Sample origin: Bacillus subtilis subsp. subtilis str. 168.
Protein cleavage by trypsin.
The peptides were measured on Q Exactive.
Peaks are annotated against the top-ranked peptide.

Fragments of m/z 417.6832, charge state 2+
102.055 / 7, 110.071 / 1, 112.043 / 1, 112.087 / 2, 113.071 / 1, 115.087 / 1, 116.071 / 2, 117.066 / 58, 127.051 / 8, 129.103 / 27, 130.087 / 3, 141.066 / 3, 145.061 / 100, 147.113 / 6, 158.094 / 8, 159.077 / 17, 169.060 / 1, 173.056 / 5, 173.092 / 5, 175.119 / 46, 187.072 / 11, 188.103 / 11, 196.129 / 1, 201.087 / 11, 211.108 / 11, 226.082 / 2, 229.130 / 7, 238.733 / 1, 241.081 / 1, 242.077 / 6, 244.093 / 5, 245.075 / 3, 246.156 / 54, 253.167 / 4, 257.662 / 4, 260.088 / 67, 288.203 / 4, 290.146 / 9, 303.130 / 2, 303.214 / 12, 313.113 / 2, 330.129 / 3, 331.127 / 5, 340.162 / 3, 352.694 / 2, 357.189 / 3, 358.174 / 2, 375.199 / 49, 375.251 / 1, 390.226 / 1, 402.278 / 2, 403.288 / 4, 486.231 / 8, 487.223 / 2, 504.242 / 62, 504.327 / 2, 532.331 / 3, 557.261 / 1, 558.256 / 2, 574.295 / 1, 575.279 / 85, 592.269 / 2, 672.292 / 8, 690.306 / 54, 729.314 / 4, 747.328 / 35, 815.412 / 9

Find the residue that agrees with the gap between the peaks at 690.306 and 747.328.
The residue matching the gap of 57.022 is glycine (G), residue mass 57.021.

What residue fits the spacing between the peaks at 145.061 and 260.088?
The gap is 115.027, which matches aspartate (D), residue mass 115.027.

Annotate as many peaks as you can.
175.119 y1 +R, 246.156 y2 +A, 375.199 y3 +E, 504.242 y4 +E, 575.279 y5 +A, 690.306 y6 +D, 747.328 y7 +G, 145.061 b2 +SG, 260.088 b3 +D, 331.127 b4 +A, 158.094 y1-NH3, 229.130 y2-NH3, 357.189 y3-H2O, 358.174 y3-NH3, 486.231 y4-H2O, 558.256 y5-NH3, 672.292 y6-H2O, 729.314 y7-H2O, 127.051 b2-H2O, 242.077 b3-H2O, 313.113 b4-H2O, 117.066 a2, 303.130 a4, 159.077 internal DA-CO, 173.056 internal GD, 173.092 internal AE-CO, 187.072 internal DA, 201.087 internal AE, 244.093 internal GDA, 330.129 internal AEE, 102.055 immonium E, 112.087 immonium R-NH3

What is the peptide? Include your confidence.
* SGDAEEAR: firm

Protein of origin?
Lichenan-specific phosphotransferase enzyme IIA component (licA, P46319), residues 32 to 39.

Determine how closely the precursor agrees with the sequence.
Since the calculated m/z is 417.6830, the error works out to +0.4 ppm.